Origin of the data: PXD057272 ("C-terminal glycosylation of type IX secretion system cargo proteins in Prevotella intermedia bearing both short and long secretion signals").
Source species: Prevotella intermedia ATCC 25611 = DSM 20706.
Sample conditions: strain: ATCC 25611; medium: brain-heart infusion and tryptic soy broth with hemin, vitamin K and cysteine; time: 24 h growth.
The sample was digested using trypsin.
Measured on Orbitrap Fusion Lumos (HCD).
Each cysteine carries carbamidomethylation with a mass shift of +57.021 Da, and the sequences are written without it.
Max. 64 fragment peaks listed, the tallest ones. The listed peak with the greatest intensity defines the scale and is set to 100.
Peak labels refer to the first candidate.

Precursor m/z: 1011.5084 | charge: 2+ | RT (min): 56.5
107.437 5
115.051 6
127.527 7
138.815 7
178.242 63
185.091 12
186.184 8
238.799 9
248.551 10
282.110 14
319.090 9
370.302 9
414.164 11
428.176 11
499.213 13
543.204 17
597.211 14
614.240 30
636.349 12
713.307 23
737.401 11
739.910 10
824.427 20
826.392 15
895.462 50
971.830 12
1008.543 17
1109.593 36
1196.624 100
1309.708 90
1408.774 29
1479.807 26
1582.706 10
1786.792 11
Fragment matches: y11 = 1196.624; y12 = 1309.708; y8 = 895.462; y10 = 1109.593; b6 = 614.240; y13 = 1408.774; y14 = 1479.807; b7 = 713.307; y7 = 824.427; b5 = 543.204; y9 = 1008.543; b8 = 826.392; b3-H2O = 282.110; b6-NH3 = 597.211; internal-PSNEA = 499.213; a2 = 185.091; y5 = 636.349; internal-PSNE = 428.176; y6 = 737.401; b4 = 414.164
Leading candidate: DPSNEAVLSTLASTYNALR
Estimated probability: 99%
Alternative assignments: nothing close
PTMs: none | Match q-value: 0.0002 | Neutral mass: 2021.002 Da | Cleavage: one end was not made by the enzyme